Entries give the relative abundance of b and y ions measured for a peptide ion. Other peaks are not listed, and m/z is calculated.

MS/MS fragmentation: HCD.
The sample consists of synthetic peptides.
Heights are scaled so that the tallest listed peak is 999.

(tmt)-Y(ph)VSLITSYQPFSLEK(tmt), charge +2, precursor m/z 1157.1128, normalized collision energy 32
949.556[999] "y6"
885.468[599] "b5"
376.276[420] "y1"
1364.670[410] "b9"
1428.757[380] "y10"
772.384[330] "b4"
473.200[280] "b1"
572.268[250] "b2"
705.434[240] "y4"
505.318[230] "y2"
1077.614[200] "y7"
1327.710[190] "y9"
659.300[160] "b3"
1541.841[160] "y11"
618.402[140] "y3"
1240.677[140] "y8"
1741.957[80] "y13"
986.516[70] "b6"
1236.611[60] "b8"
852.503[50] "y5"
1841.026[40] "y14"
1073.548[30] "b7"
1608.791[30] "b11"
1937.950[20] "b14"

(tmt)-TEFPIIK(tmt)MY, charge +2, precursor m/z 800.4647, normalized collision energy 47
460.260[999] "b2"
607.329[579] "b3"
331.218[400] "b1"
704.382[290] "b4"
817.466[210] "b5"
670.380[170] "y3"
783.464[100] "y4"
993.600[60] "y6"
930.550[50] "b6"
896.548[20] "y5"

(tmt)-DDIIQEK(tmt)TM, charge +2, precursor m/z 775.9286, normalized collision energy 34
460.224[999] "b2"
345.197[571] "b1"
573.308[449] "b3"
686.392[326] "b4"
814.451[245] "b5"
608.364[224] "y3"
650.879[224] "b7++"
865.465[204] "y5"
943.493[184] "b6"
701.403[143] "b8++"
978.549[143] "y6"
737.406[122] "y4"
1091.633[122] "y7"
1206.660[61] "y8"

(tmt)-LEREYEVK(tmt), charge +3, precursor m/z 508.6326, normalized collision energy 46
376.276[999] "y1"
475.344[569] "y2"
472.297[549] "b2"
343.254[470] "b1"
604.387[320] "y3"
525.277[210] "b6++"
767.450[160] "y4"
314.703[150] "b3++"
1049.547[150] "b6"
896.493[130] "y5"
379.224[100] "b4++"

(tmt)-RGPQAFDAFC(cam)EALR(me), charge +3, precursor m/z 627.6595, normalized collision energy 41
501.272[999] "b7++"
189.135[719] "y1"
880.435[470] "y7"
809.397[270] "y6"
662.329[260] "y5"
536.790[250] "b8++"
334.706[210] "b4++"
373.256[210] "y3"
540.346[190] "b3"
610.325[150] "b9++"
370.224[120] "b5++"
995.461[120] "y8"
1001.537[100] "b7"
270.676[90] "b3++"
386.271[90] "b1"
443.758[90] "b6++"
302.219[70] "y2"
668.404[60] "b4"
193.639[50] "b1++"
690.340[50] "b10++"
739.441[50] "b5"
754.861[50] "b11++"
1072.574[30] "b8"
1142.530[30] "y9"
443.293[20] "b2"